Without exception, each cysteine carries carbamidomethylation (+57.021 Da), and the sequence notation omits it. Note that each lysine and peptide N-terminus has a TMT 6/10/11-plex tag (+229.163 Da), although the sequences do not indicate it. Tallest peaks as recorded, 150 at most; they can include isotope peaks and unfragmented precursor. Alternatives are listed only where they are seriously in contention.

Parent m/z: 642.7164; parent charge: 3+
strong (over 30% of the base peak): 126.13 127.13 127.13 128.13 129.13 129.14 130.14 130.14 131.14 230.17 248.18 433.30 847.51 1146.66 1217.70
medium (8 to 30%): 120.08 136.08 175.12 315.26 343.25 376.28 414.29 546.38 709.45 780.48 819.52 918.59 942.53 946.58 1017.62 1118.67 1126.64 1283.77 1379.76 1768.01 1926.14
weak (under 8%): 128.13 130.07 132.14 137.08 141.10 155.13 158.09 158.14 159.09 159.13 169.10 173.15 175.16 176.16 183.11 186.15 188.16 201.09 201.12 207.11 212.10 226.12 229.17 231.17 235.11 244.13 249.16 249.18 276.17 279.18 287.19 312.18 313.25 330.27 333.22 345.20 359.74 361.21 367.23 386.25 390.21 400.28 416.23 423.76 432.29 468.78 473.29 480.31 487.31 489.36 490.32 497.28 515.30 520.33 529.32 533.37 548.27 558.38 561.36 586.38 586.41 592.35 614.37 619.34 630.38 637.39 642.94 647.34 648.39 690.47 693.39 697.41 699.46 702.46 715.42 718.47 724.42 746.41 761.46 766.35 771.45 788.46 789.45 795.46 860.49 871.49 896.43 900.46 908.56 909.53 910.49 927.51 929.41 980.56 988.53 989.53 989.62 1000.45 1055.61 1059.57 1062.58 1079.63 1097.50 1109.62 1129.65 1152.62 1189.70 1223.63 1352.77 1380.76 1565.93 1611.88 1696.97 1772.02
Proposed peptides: {"MKEVAEAYLGK": "high"}
Modified residues: only the fixed ones
Elemental formula: C79[13C]12H151N16[15N]3O23S
Calculated mass: 1925.1265 Da
Intensity explained: 71%
Bonds covered: 10 of 10
Residues whose order the peaks leave open: none
Peak identities:
ion	m/z
tag reporter	129.14
tag ion	230.17
tag reporter	130.14
tag reporter	131.14
tag reporter	130.14
tag reporter	129.13
tag reporter	127.13
b6	1146.66
tag reporter	126.13
tag reporter	127.13
tag reporter	128.13
y2	433.30
b3	847.51
b7	1217.70
y1	376.28
b5	1017.62
immonium Y	136.08
a6	1118.67
b4	946.58
y3	546.38
a3	819.52
y4	709.45
a4	918.59
precursor	1926.14
y5	780.48
y7	980.56
a5	989.62
tag reporter	128.13
internal KEV	586.38
tag ion iso1	231.17
a7	1189.70
y6	909.53
b1	361.21
a1	333.22
a2	690.47
b2++	359.74
y10	1565.93
y8	1079.63
b2	718.47
tag reporter iso1	132.14
immonium Y iso1	137.08

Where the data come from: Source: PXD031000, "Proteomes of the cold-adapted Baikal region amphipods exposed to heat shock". Sample conditions: organism: Eulimnogammarus cyaneus; material: whole body; mixed conditions: heat shock (24.6 °C, 24 h), control 6 °C before and after exposition, pooled reference. The digestion used trypsin. The peptides were measured on Q Exactive. The software merged each recognised isotope cluster into one peak at charge 1.